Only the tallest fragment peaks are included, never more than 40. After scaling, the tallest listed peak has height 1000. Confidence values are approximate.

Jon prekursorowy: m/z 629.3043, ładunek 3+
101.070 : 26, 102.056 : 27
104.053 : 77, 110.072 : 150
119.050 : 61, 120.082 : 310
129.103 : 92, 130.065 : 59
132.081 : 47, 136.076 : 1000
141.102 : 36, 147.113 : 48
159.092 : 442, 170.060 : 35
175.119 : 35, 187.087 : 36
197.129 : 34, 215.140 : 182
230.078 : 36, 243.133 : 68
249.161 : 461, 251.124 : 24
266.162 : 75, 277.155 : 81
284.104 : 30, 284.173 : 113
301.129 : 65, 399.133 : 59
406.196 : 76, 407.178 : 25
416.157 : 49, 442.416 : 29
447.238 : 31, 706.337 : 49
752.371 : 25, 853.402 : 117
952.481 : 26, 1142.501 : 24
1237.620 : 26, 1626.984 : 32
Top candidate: YIEIWNDVFMQYHK
Confidence: 0.99
Other contenders: -
Molecular formula: C90H124N20O23S
Error: +2.2 ppm
Explained intensity: 86%
Backbone bonds with an ion: 8 of 13
Protein: Alanine--tRNA ligase (alaS, A0A0B7GYM9)
Residues: 203-216
Identified fragments: immonium Q (101.070) | immonium E (102.056) | immonium M (104.053) | immonium H (110.072) | immonium F (120.082) | y1-H2O (129.103) | immonium Y (136.076) | y1 (147.113) | immonium W (159.092) | IE-CO internal (215.140) | ND internal (230.078) | IE internal (243.133) | a2 (249.161) | y2-H2O (266.162) | b2 (277.155) | y2 (284.173) | WN internal (301.129) | b3 (406.196) | FMQ internal (407.178) | WND internal (416.157) | y3 (447.238) | y5 (706.337) | y6 (853.402) | y7 (952.481)

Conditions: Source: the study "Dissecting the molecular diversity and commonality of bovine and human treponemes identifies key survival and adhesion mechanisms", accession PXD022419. The sample: material: cell pellet. The digest was prepared with trypsin. Acquisition instrument: Q Exactive.